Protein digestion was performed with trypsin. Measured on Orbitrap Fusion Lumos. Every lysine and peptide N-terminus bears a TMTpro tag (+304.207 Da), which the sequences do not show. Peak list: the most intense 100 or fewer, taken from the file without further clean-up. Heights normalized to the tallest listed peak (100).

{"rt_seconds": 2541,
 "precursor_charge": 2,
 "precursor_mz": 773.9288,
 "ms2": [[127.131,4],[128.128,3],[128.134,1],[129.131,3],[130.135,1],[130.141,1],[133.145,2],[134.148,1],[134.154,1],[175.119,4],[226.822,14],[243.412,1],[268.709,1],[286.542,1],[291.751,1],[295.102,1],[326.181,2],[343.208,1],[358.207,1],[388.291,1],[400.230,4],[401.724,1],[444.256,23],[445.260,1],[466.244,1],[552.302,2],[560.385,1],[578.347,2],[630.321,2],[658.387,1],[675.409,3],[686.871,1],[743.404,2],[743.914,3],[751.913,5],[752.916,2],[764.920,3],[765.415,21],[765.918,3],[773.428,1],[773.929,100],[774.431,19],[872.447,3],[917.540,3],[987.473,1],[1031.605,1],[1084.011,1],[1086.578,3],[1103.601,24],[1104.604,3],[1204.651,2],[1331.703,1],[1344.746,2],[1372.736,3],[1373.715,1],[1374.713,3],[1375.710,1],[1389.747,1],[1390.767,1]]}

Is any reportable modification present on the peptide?
No, there is none to report.

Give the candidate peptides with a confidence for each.
VRDIEADTPAR, probability 0.99

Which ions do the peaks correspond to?
175.119 -> y1, 343.208 -> y3, 444.256 -> y4, 630.321 -> y6, 872.447 -> y8, 987.473 -> y9, 560.385 -> b2, 675.409 -> b3, 917.540 -> b5, 1103.601 -> b7, 552.302 -> b7^2, 1204.651 -> b8, 1372.736 -> b10, 686.871 -> b10^2, 326.181 -> y3-NH3, 658.387 -> b3-NH3, 1086.578 -> b7-NH3, 1344.746 -> a10, 764.920 -> p-H2O^2, 765.415 -> p-NH3^2, 773.929 -> p^2, 127.131 -> reporter ion, 128.128 -> reporter ion, 128.134 -> reporter ion, 129.131 -> reporter ion, 130.135 -> reporter ion, 130.141 -> reporter ion, 133.145 -> reporter ion, 134.148 -> reporter ion, 134.154 -> reporter ion, 445.260 -> y4 iso1, 765.918 -> p-NH3^2 iso1, 774.431 -> p^2 iso1, 1104.604 -> b7 iso1

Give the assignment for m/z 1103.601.
m/z 1103.601: b7, the first 7 residues (VRDIEAD), charge 1+.